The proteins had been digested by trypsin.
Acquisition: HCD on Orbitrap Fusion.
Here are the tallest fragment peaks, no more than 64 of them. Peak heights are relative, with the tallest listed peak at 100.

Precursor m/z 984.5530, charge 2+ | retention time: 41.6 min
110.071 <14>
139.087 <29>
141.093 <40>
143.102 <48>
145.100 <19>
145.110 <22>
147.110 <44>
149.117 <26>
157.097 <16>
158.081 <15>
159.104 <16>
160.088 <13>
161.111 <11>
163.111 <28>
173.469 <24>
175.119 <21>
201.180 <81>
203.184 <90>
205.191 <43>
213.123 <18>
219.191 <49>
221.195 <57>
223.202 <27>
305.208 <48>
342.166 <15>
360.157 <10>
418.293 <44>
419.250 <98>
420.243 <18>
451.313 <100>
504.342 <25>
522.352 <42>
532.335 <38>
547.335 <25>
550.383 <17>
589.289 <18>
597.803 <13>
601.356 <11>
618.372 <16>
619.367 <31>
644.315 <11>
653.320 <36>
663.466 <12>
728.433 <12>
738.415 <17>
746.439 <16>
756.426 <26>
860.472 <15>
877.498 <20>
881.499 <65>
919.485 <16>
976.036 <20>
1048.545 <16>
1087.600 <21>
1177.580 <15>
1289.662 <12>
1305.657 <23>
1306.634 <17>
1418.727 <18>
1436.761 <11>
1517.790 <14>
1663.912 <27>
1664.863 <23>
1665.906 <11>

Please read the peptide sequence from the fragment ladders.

The precursor at m/z 984.5530 with charge 2+ has a neutral mass of 1967.091 Da.

y series read C-terminus first; origin at water plus a proton (19.018):
y1 451.313: +432.295 = K(+304.21)
y2 550.383: +99.070 = V
y3 663.466: +113.083 = L/I
y? 1436.761: +773.295 = a gap, left open
Subtract the last y ion from the whole peptide (MH+): 531.34 = a gap (could be A + R, or L/I + N, or Q + V, after taking off the terminal +304.21, in either order)

Start at 1.007 (a proton) and follow the b series from the N-terminus:
b1 419.250: +418.243 = N with the terminal +304.21
b2 532.335: +113.085 = L/I
b3 619.367: +87.032 = S
b4 756.426: +137.059 = H
b5 919.485: +163.059 = Y
b6 1048.545: +129.060 = E
b7 1177.580: +129.035 = E
b9 1418.727: +241.147 = a gap (could be L/I + Q, in either order)
b10 1517.790: +99.063 = V
End of the b ladder to MH+ - H2O: 432.30 = K(+304.21)

Given the precursor mass, the b ion at 1177.580 and the y ion at 663.466 break bonds that are 128.06 apart: Q

Match = (itraq8)-NISHYEEQLVK(itraq8), mass (calc.) = 1967.094 Da. These steps cannot tell L from I.

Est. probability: 0.99
Peak assignments:
ion	m/z
y(1)	451.31
y(2)	550.38
y(3)	663.47
y(9)	1436.76
b(1)	419.25
b(2)	532.34
b(3)	619.37
b(4)	756.43
b(5)	919.49
b(6)	1048.55
b(7)	1177.58
b(7)++	589.29
b(8)++	653.32
b(9)	1418.73
b(10)	1517.79
b(3)-H2O	601.36
b(4)-H2O	738.42
b(8)-H2O++	644.32
a(2)	504.34
a(4)	728.43
prec-NH3++	976.04
Imm-H	110.07
whole tag	305.21